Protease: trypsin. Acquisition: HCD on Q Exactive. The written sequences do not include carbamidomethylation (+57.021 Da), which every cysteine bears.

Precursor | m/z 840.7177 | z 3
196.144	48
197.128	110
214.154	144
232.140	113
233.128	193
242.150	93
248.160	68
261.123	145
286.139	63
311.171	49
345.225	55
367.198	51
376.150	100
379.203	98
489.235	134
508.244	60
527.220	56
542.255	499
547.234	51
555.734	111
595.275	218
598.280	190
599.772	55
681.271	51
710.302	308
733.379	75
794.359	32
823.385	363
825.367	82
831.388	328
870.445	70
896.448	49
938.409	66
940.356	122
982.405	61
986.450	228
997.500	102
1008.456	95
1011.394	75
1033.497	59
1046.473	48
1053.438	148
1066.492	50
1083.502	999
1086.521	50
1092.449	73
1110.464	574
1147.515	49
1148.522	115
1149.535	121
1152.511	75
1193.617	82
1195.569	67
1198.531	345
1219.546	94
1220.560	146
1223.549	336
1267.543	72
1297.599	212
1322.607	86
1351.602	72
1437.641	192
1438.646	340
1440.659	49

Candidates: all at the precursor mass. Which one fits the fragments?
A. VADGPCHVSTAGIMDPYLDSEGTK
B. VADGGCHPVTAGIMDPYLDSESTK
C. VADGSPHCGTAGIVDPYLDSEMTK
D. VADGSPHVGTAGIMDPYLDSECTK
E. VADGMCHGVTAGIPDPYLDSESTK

Answer: C (VADGSPHCGTAGIVDPYLDSEMTK).

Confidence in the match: 99%
Ions assigned:
1083.502: y9+
1110.464: b12+
542.255: y9++
823.385: y7+
1198.531: y10+
1223.549: b13+
710.302: y6+
986.450: y8+
595.275: y5+
1297.599: y11+
233.128: int(PY-CO)
1437.641: b15+
1053.438: b11+
261.123: int(PY)
489.235: int(DPYL)
555.734: b12++
376.150: int(DPY)
379.203: y3+
242.150: int(AGI)
1322.607: b14+
1092.449: b12-H2O+
248.160: y2+
286.139: b3+
982.405: b10+
508.244: y4+
527.220: b11++
599.772: y10++